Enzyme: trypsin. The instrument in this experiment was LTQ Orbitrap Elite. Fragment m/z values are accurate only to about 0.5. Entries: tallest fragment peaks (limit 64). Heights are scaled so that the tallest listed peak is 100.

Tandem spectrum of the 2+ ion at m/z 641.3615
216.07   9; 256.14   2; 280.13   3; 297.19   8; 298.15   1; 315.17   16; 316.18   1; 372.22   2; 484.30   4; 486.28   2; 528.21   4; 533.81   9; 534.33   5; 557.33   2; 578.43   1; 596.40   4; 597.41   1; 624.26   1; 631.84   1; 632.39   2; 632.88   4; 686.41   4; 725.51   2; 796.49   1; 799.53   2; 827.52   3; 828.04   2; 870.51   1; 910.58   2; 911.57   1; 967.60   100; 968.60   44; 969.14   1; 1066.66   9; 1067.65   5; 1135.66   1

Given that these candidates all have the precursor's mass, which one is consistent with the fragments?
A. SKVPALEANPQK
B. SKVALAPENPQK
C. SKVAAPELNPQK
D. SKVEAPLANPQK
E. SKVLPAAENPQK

Candidate A.

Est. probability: 0.99
Fragment matches:
- 216.07: b2
- 297.19: b3-H2O
- 315.17: b3
- 372.22: y3
- 484.30: y9^2+
- 486.28: y4
- 533.81: y10^2+
- 557.33: y5
- 578.43: b6-H2O
- 596.40: b6
- 597.41: b6 iso1
- 632.39: p-H2O^2+
- 686.41: y6
- 725.51: b7
- 796.49: b8
- 910.58: b9
- 911.57: b9 iso1
- 967.60: y9
- 968.60: y9 iso1
- 1066.66: y10
- 1067.65: y10 iso1
- 1135.66: b11